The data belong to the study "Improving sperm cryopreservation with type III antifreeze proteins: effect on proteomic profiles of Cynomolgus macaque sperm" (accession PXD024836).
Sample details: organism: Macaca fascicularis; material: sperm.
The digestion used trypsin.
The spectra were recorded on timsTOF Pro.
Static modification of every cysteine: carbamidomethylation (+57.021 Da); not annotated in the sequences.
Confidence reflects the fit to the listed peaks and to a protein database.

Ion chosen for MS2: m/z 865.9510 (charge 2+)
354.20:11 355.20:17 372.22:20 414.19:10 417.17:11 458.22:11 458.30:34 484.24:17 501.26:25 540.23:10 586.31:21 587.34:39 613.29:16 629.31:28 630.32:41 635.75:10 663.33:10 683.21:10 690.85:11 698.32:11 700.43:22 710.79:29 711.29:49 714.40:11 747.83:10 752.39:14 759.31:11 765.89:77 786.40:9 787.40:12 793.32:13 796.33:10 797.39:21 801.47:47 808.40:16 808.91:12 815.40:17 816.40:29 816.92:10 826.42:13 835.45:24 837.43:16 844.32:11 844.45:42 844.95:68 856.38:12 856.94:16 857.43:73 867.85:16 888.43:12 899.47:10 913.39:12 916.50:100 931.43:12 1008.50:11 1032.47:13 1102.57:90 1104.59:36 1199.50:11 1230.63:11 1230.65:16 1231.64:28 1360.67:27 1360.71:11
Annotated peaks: y_4 (458.30); y_5 +E (587.34); y_6 +I (700.43); y_7 +T (801.47); y_8 +D (916.50); y_9 +W (1102.57); y_10 +Q (1230.63); y_12++ +K[Carbamyl]E (765.89); b_4 (501.26); b_6 +QW (815.40); y_8-NH3 (899.47); b_3-NH3 (355.20); b_4-NH3 (484.24); b_6-H2O (797.39); b_7-NH3 (913.39); a_6 (787.40); p-H2O++ (856.94); p-NH3++ (857.43)
Suggested sequence: VTK[Carbamyl]EQWDTIEGLIR
Certainty: high
Modifications: carbamylation on K3 | Monoisotopic mass: 1729.8999 Da | Error: -7.2 ppm | Bonds covered: 8 of 13